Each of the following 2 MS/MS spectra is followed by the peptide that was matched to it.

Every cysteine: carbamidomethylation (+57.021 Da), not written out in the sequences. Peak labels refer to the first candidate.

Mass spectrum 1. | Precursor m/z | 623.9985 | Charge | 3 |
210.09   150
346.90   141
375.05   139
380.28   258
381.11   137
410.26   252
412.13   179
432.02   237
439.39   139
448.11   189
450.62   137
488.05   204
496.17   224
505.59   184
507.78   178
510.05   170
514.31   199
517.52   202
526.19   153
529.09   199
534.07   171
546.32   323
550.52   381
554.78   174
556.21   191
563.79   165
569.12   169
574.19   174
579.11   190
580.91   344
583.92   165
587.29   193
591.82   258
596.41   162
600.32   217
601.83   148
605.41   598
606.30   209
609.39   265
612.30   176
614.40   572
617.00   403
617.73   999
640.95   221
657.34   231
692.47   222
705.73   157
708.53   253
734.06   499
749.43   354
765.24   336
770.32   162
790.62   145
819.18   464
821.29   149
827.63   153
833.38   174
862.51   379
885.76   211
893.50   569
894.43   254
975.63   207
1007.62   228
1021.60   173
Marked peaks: y5+ 609.39; y6+ +V 708.53; y8+ +GQ 893.50; y10+ +GA 1021.60; b4+ 410.26; b8++ 375.05; b18++ 862.51; y8+ isotope 894.43
Rank 1: SKGHPIGATGAGQVVEAYK (confident)
Elemental formula: C82H132N24O26 | Matched intensity: 14% | Order taken from the database: S1-H4, P5-A8, G10-A11, G12-Q13, V15-Y18

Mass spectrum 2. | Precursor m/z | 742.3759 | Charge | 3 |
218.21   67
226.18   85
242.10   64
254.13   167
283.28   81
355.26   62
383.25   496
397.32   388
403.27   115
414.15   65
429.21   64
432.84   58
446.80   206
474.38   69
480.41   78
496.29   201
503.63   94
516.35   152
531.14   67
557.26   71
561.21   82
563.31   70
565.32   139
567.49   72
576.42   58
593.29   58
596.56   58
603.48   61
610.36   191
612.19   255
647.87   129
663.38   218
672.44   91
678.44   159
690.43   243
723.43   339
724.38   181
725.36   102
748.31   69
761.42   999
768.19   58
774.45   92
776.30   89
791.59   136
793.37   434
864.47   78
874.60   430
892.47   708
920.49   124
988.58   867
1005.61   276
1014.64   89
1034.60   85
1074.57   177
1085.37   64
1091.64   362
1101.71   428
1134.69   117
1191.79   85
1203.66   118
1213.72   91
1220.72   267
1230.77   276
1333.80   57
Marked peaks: y2+ +AK 218.21; y4+ +NA 403.27; y5+ +I 516.35; y6+ +F 663.38; y7+ +Q 791.59; y8+ +E 920.49; y9+ +N 1034.60; y10+ +G 1091.64; y11+ +E 1220.72; y12+ +L 1333.80; b7+ 793.37; b7++ 397.32; b8+ +V 892.47; b8++ 446.80; b9+ +L 1005.61; b9++ 503.63; b10+ +E 1134.69; b11++ +G 596.56; y7-NH3+ 774.45; y10-NH3+ 1074.57; b7-NH3+ 776.30; b9-NH3+ 988.58; a8+ 864.47
Rank 1: LGEHNIEVLEGNEQFINAAK (confident)
Elemental formula: C97H153N27O33 | Matched intensity: 44% | Order taken from the database: L1-E7, N17-A18, A19-K20

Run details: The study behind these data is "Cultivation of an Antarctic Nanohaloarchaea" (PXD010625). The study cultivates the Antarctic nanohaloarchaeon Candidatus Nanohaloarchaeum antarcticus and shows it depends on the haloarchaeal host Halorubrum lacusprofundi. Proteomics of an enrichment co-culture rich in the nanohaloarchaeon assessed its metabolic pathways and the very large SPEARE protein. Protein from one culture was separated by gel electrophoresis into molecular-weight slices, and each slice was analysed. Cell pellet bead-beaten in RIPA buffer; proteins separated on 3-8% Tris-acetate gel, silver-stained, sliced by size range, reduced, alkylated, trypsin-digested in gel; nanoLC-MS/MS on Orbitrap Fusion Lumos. Conditions of this sample: run type: fraction series; organism: Candidatus Nanohaloarchaeum antarcticus with Halorubrum lacusprofundi (enrichment co-culture); material: cells (whole cell protein extract); extract: SDS-PAGE gel slice, in-gel trypsin digest; fraction: gel slice above 315 kDa. Protease used: trypsin. The mass spectrometer used for acquisition was Orbitrap Fusion Lumos. The fragment scans are low resolution (about ±0.5 m/z).